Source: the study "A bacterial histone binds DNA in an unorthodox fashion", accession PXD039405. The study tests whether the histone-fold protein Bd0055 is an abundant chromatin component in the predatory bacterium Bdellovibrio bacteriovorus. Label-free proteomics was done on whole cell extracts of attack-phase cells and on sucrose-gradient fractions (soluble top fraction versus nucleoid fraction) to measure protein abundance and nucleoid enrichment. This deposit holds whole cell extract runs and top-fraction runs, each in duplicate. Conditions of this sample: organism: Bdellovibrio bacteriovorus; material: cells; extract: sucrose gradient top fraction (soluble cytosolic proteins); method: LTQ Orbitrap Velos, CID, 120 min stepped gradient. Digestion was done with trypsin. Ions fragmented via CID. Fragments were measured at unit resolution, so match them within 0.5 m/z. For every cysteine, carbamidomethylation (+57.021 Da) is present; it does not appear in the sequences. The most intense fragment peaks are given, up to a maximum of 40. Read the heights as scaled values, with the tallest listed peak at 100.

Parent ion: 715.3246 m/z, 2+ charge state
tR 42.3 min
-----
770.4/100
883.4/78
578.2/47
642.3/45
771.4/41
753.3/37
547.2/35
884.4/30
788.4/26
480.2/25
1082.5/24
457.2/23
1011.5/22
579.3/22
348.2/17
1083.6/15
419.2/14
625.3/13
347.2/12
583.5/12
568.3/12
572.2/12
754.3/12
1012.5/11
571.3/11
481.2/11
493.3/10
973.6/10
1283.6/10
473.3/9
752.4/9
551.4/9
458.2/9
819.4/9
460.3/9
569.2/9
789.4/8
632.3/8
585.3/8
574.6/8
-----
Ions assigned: {"b3": 348.2, "b4": 419.2, "y3": 457.2, "y3 isotope": 458.2, "b5": 547.2, "y4-NH3": 568.3, "y4": 585.3, "y5-NH3": 625.3, "a6": 632.3, "y5": 642.3, "y6-NH3": 753.3, "y6-NH3 isotope": 754.3, "y6": 770.4, "y6 isotope": 771.4, "b7": 788.4, "b7 isotope": 789.4, "y7": 883.4, "y7 isotope": 884.4, "b9": 973.6, "y8": 1011.5, "y8 isotope": 1012.5, "y9": 1082.5, "y9 isotope": 1083.6, "b11": 1283.6}
Call: AEM(+15.99)AQLQGQM(+15.99)YK
Confidence: possible, 50%
Other contenders: AEM(+15.99)AQIQGQM(+15.99)YK (possible, 50%)
Mass alone cannot separate the I and L versions.
Neutral mass: 1428.635 Da